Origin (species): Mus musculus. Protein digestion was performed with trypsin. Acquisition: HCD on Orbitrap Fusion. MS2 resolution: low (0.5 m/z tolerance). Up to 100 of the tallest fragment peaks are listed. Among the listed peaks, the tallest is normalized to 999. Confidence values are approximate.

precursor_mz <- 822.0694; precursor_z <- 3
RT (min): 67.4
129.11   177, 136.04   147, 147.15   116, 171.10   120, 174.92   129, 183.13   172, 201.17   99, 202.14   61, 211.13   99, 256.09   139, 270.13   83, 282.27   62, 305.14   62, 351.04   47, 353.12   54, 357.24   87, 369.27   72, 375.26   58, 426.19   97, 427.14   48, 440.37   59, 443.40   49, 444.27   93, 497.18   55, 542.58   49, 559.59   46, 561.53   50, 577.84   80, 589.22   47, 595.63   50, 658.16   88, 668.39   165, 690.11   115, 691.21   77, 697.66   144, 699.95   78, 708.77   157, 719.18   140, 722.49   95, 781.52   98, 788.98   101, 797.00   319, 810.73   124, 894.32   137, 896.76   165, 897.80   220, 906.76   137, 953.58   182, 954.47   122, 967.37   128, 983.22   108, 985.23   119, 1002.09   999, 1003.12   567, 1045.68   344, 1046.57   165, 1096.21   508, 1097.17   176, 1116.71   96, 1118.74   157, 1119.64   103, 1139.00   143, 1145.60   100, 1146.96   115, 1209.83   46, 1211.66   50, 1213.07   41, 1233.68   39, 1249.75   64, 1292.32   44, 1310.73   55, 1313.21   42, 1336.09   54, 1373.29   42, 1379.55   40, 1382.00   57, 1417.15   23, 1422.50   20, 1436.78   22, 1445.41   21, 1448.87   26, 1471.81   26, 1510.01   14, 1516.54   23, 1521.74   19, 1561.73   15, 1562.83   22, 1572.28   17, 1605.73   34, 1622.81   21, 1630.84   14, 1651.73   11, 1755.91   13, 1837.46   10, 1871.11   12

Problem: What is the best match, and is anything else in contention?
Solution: SSVTSPLAVNENCMRPSWSLSAK 0.99

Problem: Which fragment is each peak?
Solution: 147.15 [y1+ +K], 305.14 [y3+ +SA], 1379.55 [y12+], 690.11 [y12++], 1622.81 [y14+ +NE], 896.76 [y16++ +AV], 953.58 [y17++ +L], 1002.09 [y18++ +P], 668.39 [y18+++], 1045.68 [y19++ +S], 697.66 [y19+++], 1096.21 [y20++ +T], 174.92 [b2+ +SS], 375.26 [b4+ +VT], 129.11 [y1-H2O+], 201.17 [y2-NH3+], 1605.73 [y14-NH3+], 256.09 [b3-H2O+], 357.24 [b4-H2O+], 444.27 [b5-H2O+], 1145.60 [y21++ or y10-NH3+]

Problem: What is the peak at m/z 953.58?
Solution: Identity of m/z 953.58: y17++ - the last 17 residues (LAVNENCMRPSWSLSAK), charge 2+.

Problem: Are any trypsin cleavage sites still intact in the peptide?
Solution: None were missed.